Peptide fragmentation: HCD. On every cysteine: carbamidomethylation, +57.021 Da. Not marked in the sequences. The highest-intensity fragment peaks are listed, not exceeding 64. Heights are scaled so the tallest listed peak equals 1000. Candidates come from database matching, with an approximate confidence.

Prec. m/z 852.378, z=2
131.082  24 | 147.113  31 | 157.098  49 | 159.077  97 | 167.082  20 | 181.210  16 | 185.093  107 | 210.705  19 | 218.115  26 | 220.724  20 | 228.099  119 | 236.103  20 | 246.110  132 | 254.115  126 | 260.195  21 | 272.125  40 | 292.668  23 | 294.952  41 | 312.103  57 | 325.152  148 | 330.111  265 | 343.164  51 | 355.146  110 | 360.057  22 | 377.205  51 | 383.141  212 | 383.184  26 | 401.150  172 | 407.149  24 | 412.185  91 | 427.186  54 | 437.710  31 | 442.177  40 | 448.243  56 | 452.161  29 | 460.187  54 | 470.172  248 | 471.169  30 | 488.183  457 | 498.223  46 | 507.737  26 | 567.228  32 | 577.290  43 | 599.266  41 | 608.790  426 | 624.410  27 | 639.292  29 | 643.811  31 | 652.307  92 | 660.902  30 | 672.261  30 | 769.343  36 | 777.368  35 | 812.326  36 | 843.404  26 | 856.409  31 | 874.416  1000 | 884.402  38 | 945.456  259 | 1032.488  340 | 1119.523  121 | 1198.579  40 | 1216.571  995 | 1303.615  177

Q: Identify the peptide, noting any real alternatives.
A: (pyro)-QMSASPSSAPAEEATEK (99%)

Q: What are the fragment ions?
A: 131.082 int(SA-CO), 147.113 y(1), 157.098 int(SP-CO), 159.077 int(SA), 167.082 int(SP-H2O), 185.093 int(SP), 228.099 int(SAS-H2O), 246.110 int(SAS), 254.115 int(SPS-H2O), 272.125 int(SPS), 312.103 b(3)-H2O, 330.111 b(3), 343.164 int(SASP), 377.205 y(3), 383.141 b(4)-H2O, 401.150 b(4), 427.186 int(PAEE), 437.710 y(8)++, 448.243 y(4), 460.187 a(5), 470.172 b(5)-H2O, 488.183 b(5), 498.223 int(PAEEA), 507.737 y(10)-H2O++, 567.228 b(6)-H2O, 577.290 y(5), 599.266 int(PAEEAT), 608.790 y(12)++, 652.307 y(13)++, 672.261 b(7), 777.368 y(7), 812.326 b(9)-H2O, 856.409 y(8)-H2O, 874.416 y(8), 945.456 y(9), 1032.488 y(10), 1119.523 y(11), 1198.579 y(12)-H2O, 1216.571 y(12), 1303.615 y(13)

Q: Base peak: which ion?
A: m/z 874.416, ion y(8), the last 8 residues (PAEEATEK), charge 1+.

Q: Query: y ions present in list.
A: y1, y3, y4, y5, y7, y8, y9, y10, y11, y12 and y13.

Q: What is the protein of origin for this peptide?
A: Protein FAM153A (FAM153A, Q9UHL3), residues 257 to 273 (shared; other genes: 1).

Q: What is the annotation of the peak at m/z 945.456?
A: That's y(9) at m/z 945.456, in other words the last 9 residues (APAEEATEK), charge 1+.